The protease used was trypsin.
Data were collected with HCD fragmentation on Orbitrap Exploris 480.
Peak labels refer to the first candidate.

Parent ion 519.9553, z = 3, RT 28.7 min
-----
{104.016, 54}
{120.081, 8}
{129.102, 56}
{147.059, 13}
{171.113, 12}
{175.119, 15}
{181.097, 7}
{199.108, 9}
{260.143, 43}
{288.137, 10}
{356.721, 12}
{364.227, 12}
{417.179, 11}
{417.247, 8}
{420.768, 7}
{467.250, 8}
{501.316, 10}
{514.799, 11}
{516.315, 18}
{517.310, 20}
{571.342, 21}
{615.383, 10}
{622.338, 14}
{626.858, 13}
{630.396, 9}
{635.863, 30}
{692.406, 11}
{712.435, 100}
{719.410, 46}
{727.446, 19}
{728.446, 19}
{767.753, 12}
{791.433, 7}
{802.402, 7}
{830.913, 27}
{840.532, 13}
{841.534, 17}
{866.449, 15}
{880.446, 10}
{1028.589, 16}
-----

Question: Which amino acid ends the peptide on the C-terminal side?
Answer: That is arginine (R).

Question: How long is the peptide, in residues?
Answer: Peptide length = 13 residues.

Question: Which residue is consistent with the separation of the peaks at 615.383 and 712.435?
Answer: The gap amounts to 97.052; the matching residue is proline (P) at residue mass 97.053.

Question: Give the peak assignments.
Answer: 175.12 [y1 +R] | 417.25 [y3 +LE] | 516.32 [y4 +V] | 615.38 [y5 +V] | 712.44 [y6 +P] | 356.72 [y6++] | 840.53 [y7 +K] | 420.77 [y7++] | 1028.59 [y9 +GM] | 514.80 [y9++] | 571.34 [y10++ +L] | 635.86 [y11++ +E] | 692.41 [y12++ +L] | 288.14 [b2 +C[+71.0371]L] | 417.18 [b3 +E] | 626.86 [y11-H2O++] | 147.06 [a1] | 260.14 [a2] | 171.11 [int(LG)]

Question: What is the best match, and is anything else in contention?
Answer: C[+71.0371]LELGMKPVVLER (confidence 90%)

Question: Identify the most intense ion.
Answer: At m/z 712.435: y6, corresponding to the last 6 residues (PVVLER), charge 1+.

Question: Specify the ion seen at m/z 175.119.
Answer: The peak at m/z 175.119 comes from y1, that is, the last residue (R), charge 1+.